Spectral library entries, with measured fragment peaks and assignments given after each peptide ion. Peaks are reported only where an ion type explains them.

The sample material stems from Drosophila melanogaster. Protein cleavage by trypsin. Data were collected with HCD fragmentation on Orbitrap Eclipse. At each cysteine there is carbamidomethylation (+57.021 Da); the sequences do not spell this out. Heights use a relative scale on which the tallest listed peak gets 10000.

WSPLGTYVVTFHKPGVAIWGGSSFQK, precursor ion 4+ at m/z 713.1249
710.3477; 10000 <y7> / 896.4267; 8145 <y8> / 159.0918; 6230 <Imm-W> / 1333.6909; 5796 <y13>
183.1493; 3064 <int PL-CO> / 653.3260; 2197 <y6> / 440.2041; 2155 <y8-NH3^2> / 1183.6194; 1931 <y22^2>
274.1194; 1902 <b2> / 631.3459; 1682 <int PLGTYV> / 246.1239; 1532 <a2> / 211.1444; 1411 <int PL>
973.5184; 1362 <y18^2> / 923.9841; 1361 <y17^2> / 1009.5111; 1316 <y9> / 859.4600; 1250 <y24^3>
266.1619; 1097 <int HK> / 532.2776; 1082 <int PLGTY> / 268.1663; 1016 <int PLG> / 1080.5483; 1004 <y10>
369.2141; 990 <int PLGT> / 1023.0531; 927 <y19^2> / 325.1878; 872 <int PGVA> / 731.4008; 828 <y14^2>
448.7174; 726 <y8^2> / 275.1721; 701 <y2> / 258.1454; 697 <y2-NH3> / 422.2406; 658 <y3>
596.3051; 627 <y5> / 509.2729; 625 <y4> / 799.9258; 621 <y15^2> / 421.2090; 608 <int GTYV>
873.4607; 587 <y16^2> / 1461.7860; 556 <y14> / 1240.1615; 546 <y23^2> / 254.1504; 534 <int PGV>
386.1831; 526 <int TFH>
Confidence in the match: almost certain

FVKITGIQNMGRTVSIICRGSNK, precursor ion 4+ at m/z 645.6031
1046.5404; 10000 <y19^2> / 219.1494; 8868 <a2> / 698.0305; 8668 <y19^3> / 910.9642; 8663 <y16^2>
778.4222; 7623 <y21^3> / 846.9330; 6898 <y15^2> / 584.3203; 6091 <y21^4 13C> / 996.0164; 5931 <y18^2>
735.7250; 5381 <y20^3> / 584.0694; 4223 <y21^4> / 1034.5415; 3308 <y9> / 834.4253; 3074 <y7>
664.3475; 3056 <y18^3> / 902.4536; 3025 <y16-NH3^2> / 488.3235; 2927 <b4> / 721.3412; 2780 <y6>
247.1441; 2374 <b2> / 838.4185; 2267 <y15-NH3^2> / 724.3934; 2175 <y13^2> / 1103.0822; 2104 <y20^2>
790.4160; 2095 <y14^2 13C> / 187.1441; 1897 <int IT-CO> / 789.9133; 1869 <y14^2> / 1038.0322; 1565 <y19-NH3^2>
215.1393; 1359 <int IT> / 987.5048; 1259 <y18-NH3^2> / 228.1708; 1218 <int VK> / 272.1611; 1213 <int ITG>
470.3126; 1116 <b4-H2O> / 607.6458; 1111 <y16^3> / 704.3158; 1107 <y6-NH3> / 967.5034; 1098 <y17^2>
375.2397; 1059 <b3> / 242.1865; 1053 <int KI> / 254.1502; 920 <int ITG-H2O> / 715.8807; 889 <y13-NH3^2>
808.4351; 867 <b15-NH3^2> / 1094.5746; 862 <y20-NH3^2>
Confidence in the match: almost certain

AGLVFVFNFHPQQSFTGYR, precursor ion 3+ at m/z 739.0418
1083.5195; 10000 <y9> / 242.1493; 4409 <b3> / 937.9506; 4385 <y15^2> / 814.8821; 2676 <y13^2>
864.4163; 2275 <y14^2> / 1220.5770; 1758 <y10> / 219.1489; 1215 <int VF-CO> / 313.2233; 1104 <a4>
247.1436; 1046 <int VF> / 610.7933; 977 <y10^2> / 341.2173; 923 <b4> / 987.4814; 922 <y16^2>
741.3492; 843 <y12^2> / 185.1644; 714 <int LV-CO> / 1367.6450; 633 <y11> / 175.1184; 595 <y1>
986.4670; 561 <y8> / 213.1590; 524 <int LV> / 361.1880; 519 <int VFN> / 858.4096; 479 <y7>
262.1189; 461 <int FN> / 546.2449; 460 <int FNFH> / 1481.6868; 452 <y12> / 285.1345; 451 <int FH>
601.7901; 449 <y10-H2O^2> / 508.2548; 448 <int FVFN> / 730.3441; 442 <y6> / 542.2633; 404 <y9^2>
488.2866; 388 <b5> / 171.1125; 382 <int GL> / 1628.7583; 359 <y13>
Confidence in the match: almost certain